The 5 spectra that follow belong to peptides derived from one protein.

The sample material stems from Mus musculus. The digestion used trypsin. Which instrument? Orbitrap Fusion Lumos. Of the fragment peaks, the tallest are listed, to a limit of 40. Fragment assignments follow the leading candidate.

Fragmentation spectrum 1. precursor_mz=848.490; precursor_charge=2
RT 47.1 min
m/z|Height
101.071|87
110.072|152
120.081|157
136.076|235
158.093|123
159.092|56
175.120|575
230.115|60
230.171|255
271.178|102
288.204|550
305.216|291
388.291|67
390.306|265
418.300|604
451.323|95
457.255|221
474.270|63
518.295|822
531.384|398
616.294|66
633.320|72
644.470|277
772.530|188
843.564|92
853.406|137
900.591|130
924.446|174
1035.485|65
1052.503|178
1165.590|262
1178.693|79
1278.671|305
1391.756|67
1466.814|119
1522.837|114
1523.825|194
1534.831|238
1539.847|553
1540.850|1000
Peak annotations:
175.120  y1 +R
288.204  y2 +L
518.295  y4 +TE
633.320  y5 +D
853.406  y7 +GY
924.446  y8 +A
1052.503  y9 +Q
1165.590  y10 +L
1278.671  y11 +L
418.300  b1 +[TMTpro]-L
531.384  b2 +L
644.470  b3 +L
772.530  b4 +Q
843.564  b5 +A
900.591  b6 +G
158.093  y1-NH3
271.178  y2-NH3
616.294  y5-NH3
1035.485  y9-NH3
1391.756  b10-NH3
390.306  a1
101.071  imm. Q
136.076  imm. Y
305.216  cleaved tag
Best match: [TMTpro]-LLLQAGYDTELR - almost certain, 99%

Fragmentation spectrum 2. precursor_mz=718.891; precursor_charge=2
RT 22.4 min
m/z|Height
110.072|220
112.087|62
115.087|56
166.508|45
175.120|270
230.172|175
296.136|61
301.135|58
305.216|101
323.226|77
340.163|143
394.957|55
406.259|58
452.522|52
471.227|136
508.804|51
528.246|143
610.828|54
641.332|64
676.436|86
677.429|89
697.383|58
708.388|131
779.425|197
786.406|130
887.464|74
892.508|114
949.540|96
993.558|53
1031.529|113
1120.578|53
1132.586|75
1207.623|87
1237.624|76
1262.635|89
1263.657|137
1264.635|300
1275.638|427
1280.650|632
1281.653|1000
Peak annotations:
175.120  y1 +R
786.406  y8
887.464  y9 +T
1031.529  y11 +GS
406.259  b1 +[TMTpro]-T
708.388  b5
779.425  b6 +A
892.508  b7 +L
949.540  b8 +G
1262.635  b11 +PSE
471.227  y4-NH3
528.246  y5-NH3
641.332  y6-NH3
112.087  imm. R-NH3
305.216  cleaved tag
Best match: [TMTpro]-TGSTGALGPSER - almost certain, 99%

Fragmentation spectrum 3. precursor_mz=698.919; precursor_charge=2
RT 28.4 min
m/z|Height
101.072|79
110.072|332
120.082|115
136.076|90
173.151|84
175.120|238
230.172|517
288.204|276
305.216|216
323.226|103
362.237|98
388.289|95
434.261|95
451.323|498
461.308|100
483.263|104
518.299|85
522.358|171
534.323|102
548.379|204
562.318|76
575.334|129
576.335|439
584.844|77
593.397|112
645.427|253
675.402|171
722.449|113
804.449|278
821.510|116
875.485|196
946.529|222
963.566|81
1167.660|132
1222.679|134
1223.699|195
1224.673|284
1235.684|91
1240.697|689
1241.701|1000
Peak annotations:
451.323  y1 +K[TMTpro]
522.358  y2 +A
593.397  y3 +A
722.449  y4 +E
821.510  y5 +V
362.237  b1 +[TMTpro]-G
461.308  b2 +V
576.335  b3 +D
675.402  b4 +V
804.449  b5 +E
875.485  b6 +A
946.529  b7 +A
305.216  cleaved tag
Best match: [TMTpro]-GVDVEAAK[TMTpro] - almost certain, 99%

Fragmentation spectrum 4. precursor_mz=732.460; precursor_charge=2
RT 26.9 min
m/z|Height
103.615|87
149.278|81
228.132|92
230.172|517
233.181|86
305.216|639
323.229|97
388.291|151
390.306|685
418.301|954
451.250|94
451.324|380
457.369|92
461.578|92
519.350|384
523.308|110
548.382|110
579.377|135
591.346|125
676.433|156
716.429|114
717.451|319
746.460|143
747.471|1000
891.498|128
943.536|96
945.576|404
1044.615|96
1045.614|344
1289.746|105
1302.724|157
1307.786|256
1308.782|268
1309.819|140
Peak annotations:
451.324  y1 +K[TMTpro]
579.377  y2 +Q
747.471  y4 +PA
945.576  y6 +PT
418.301  b1 +[TMTpro]-I
519.350  b2 +T
717.451  b4 +PT
390.306  a1
305.216  cleaved tag
Best match: [TMTpro]-ITPTPAQK[TMTpro] - almost certain, 99%

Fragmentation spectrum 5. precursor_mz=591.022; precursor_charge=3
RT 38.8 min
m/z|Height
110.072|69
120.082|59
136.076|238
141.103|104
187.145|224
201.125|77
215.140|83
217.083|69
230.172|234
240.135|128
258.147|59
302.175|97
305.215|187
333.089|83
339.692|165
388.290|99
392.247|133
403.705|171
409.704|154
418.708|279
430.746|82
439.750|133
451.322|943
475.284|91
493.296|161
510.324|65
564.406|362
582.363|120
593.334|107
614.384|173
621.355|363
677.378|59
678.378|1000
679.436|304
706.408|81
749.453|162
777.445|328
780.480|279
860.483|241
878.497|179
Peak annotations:
451.322  y1 +K[TMTpro]
564.406  y2 +L
679.436  y3 +D
780.480  y4 +T
392.247  b1 +[TMTpro]-S
493.296  b2 +T
621.355  b3 +Q
678.378  b4 +G
777.445  b5 +V
878.497  b6 +T
475.284  b2-H2O
860.483  b6-H2O
749.453  a5
187.145  internal-TL-CO
201.125  internal-VT
215.140  internal-TL
217.083  internal-TD
240.135  internal-GVT-H2O
258.147  internal-GVT
305.215  cleaved tag
Best match: [TMTpro]-STQGVTLTDLK[TMTpro] - almost certain, 99%

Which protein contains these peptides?
Protein phosphatase 1 regulatory subunit 12C (Ppp1r12c, Q3UMT1).

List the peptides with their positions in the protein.
GVDVEAAK (195-202), LLLQAGYDTELR (249-260), TGSTGALGPSER (429-440), ITPTPAQK (473-480), STQGVTLTDLK (559-569).

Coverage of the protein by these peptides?
Sequence coverage is 7% (51 of 782 residues).